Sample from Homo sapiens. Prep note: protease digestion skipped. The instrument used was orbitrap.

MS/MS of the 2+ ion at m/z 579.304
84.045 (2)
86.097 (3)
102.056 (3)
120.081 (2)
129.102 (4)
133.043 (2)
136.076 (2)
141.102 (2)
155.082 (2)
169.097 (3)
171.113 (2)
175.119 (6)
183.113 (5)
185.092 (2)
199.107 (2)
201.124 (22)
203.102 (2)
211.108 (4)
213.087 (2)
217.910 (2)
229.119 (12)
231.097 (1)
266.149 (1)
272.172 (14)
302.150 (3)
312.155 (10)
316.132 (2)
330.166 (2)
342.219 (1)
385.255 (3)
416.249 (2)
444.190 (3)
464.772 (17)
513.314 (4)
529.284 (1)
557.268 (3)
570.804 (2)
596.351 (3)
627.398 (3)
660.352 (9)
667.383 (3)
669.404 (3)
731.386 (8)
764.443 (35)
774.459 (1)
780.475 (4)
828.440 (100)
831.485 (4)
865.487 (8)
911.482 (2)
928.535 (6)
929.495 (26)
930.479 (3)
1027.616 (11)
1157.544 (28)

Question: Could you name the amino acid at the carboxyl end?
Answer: Arginine, R.

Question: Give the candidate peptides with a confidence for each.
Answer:
1. EVTPAM[+15.9949]QIPR	almost certain, 99%

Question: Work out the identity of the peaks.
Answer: 175.119 is y_1+; 272.172 is y_2+; 385.255 is y_3+; 513.314 is y_4+; 660.352 is y_5+; 731.386 is y_6+; 828.440 is y_7+; 929.495 is y_8+; 229.119 is b_2+; 330.166 is b_3+; 596.351 is y_5-CH4SO+; 764.443 is y_7-CH4SO+; 865.487 is y_8-CH4SO+; 911.482 is y_8-H2O+; 211.108 is b_2-H2O+; 312.155 is b_3-H2O+; 102.056 is a_1+; 201.124 is a_2+; 141.102 is internal-PA-CO; 169.097 is internal-PA; 171.113 is internal-TP-CO; 199.107 is internal-TP; 316.132 is internal-PAM[+15.9949]; 444.190 is internal-PAM[+15.9949]Q; 84.045 is imm E-H2O; 86.097 is imm L/I

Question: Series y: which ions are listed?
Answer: y1, y2, y3, y4, y5, y6, y7 and y8.